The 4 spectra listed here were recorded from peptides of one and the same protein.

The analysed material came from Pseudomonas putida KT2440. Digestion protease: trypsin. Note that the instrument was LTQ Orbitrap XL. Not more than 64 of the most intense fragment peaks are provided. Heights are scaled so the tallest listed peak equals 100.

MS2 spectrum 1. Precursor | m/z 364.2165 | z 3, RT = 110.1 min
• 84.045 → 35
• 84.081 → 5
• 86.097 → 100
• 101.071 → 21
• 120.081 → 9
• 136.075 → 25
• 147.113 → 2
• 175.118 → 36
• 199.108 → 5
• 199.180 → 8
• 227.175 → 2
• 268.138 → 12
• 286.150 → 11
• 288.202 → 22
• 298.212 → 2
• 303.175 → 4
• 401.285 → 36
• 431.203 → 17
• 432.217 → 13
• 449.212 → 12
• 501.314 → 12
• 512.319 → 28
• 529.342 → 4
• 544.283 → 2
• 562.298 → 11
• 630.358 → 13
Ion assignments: y1+ +R 175.118 | y2+ +I 288.202 | y3+ +L 401.285 | y4+ +Q 529.342 | b2+ +ER 286.150 | b3+ +Y 449.212 | b4+ +L 562.298 | y4-NH3+ 512.319 | b2-H2O+ 268.138 | b3-H2O+ 431.203 | b4-H2O+ 544.283 | int(LI-CO) 199.180 | int(LI) 227.175 | imm(E-H2O) 84.045 | imm(L/I) 86.097 | imm(Q) 101.071 | imm(Y) 136.075
Peptide candidates:
#1 ERYLQLIR	0.99

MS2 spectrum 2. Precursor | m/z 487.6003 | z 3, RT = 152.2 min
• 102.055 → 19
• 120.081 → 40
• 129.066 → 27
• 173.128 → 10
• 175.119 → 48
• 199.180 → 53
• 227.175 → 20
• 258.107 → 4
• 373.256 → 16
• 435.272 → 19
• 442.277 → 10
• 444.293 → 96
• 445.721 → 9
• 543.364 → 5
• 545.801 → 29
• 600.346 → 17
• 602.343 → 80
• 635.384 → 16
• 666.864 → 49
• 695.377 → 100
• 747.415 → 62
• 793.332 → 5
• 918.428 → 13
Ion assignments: y1+ +R 175.119 | y3+ +VV 373.256 | y4+ +A 444.293 | y5+ +V 543.364 | y9++ 545.801 | y10++ +L 602.343 | y11++ +E 666.864 | y12++ +G 695.377 | b2+ +AG 129.066 | b3+ +E 258.107 | b8+ 918.428 | imm(E) 102.055 | imm(F) 120.081
Peptide candidates:
#1 AGELERDFVAVVR	0.99

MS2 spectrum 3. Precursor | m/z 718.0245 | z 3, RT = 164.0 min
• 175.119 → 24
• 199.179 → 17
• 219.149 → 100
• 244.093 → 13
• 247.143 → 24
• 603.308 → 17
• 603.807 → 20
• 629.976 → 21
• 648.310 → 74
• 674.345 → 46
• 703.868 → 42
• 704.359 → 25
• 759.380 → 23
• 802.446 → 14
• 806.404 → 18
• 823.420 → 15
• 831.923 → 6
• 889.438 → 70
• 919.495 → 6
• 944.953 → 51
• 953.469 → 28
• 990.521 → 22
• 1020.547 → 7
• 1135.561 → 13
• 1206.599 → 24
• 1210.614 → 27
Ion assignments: y1+ +R 175.119 | y5+ 603.308 | y6+ +A 674.345 | y7+ +K 802.446 | y9+ +AF 1020.547 | y10+ +D 1135.561 | y11+ +A 1206.599 | y11++ 603.807 | y13++ +SL 703.868 | y15++ +QQ 831.923 | y16++ +D 889.438 | y17++ +Q 953.469 | b2+ +VF 247.143 | y14-NH3++ 759.380 | y15-NH3++ 823.420 | y17-NH3++ 944.953 | a2+ 219.149 | int(QD) 244.093
Peptide candidates:
#1 VFQDQQSLADAFKAGELER	0.99
Another precursor seems to contribute: LLGYALTGAAVMEK, 2+, precursor 718.89. Ions: y8+ 806.404 | y9+ 919.495 | y10+ 990.521 | y12+ 1210.614

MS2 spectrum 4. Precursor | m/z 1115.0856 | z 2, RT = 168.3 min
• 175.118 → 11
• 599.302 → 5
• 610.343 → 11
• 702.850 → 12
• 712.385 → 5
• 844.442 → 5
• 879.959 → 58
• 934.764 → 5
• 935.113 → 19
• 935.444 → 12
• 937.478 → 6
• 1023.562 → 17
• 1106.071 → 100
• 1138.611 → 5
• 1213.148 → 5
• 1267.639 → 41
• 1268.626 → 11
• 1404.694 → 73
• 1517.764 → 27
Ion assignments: y1+ +R 175.118 | y6+ 610.343 | y10+ 1023.562 | y11+ +D 1138.611 | y12+ +E 1267.639 | y13+ +H 1404.694 | y13++ 702.850 | y14+ +L 1517.764 | y16++ +GL 844.442 | y17++ +A 879.959 | y18++ +D 937.478 | b6+ 599.302 | b7+ +L 712.385 | precursor-H2O++ 1106.071
Peptide candidates:
#1 ELLDAGLLHEDVNTVAGHGLR	0.99

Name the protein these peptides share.
Phosphogluconate dehydratase (edd, Q88P43).

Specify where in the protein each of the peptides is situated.
ERYLQLIR (21-28), ELLDAGLLHEDVNTVAGHGLR (359-379), VFQDQQSLADAFKAGELER (450-468), AGELERDFVAVVR (463-475).

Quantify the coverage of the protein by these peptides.
55 of 608 residues; coverage 9%.